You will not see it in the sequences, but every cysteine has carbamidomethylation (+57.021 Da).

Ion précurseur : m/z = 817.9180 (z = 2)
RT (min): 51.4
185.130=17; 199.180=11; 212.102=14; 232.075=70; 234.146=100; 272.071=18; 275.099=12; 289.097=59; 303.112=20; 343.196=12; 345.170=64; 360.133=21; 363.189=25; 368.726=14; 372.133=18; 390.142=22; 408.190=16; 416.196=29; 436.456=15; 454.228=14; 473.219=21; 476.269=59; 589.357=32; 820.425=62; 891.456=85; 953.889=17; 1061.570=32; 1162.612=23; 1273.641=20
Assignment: IACQTGLACALIESK
Confidence: 99%
Modifications: only the fixed ones | Calculated mass: 1633.8168 Da | Precursor error: +2.9 ppm | Bond coverage: 9 of 14 | Protein match: Uncharacterized protein (LMXM_06_1100, E9AKY9)
Assigned peaks:
234.146 → y2
363.189 → y3
476.269 → y4
589.357 → y5
820.425 → y7
891.456 → y8
1061.570 → y10
1162.612 → y11
185.130 → b2
473.219 → b4
1273.641 → y12-NH3
232.075 → AC internal
289.097 → CQ internal
303.112 → ACA internal
343.196 → TGLA internal
360.133 → ACQ internal
372.133 → CQT-H2O internal
390.142 → CQT internal
416.196 → LACA internal

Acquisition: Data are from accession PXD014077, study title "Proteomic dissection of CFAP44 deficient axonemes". The sample material stems from Leishmania mexicana MHOM/GT/2001/U1103. Promastigotes extracted with 1% octylglucoside, then 1M NaCl; flagellar skeletons purified by sucrose gradient centrifugation; FASP tryptic digestion; LC-MS/MS on Q Exactive; label-free quantitation (SINQ). Recorded for this sample: strain: MHOM/GT/2001/U1103 Cas9 T7; material: flagellar skeletons (axonemes) of promastigotes; genotype: parental (Cas9 T7); extract: detergent- and salt-insoluble flagellar skeleton fraction. Protease for the digest: trypsin. These are HCD spectra acquired on Q Exactive.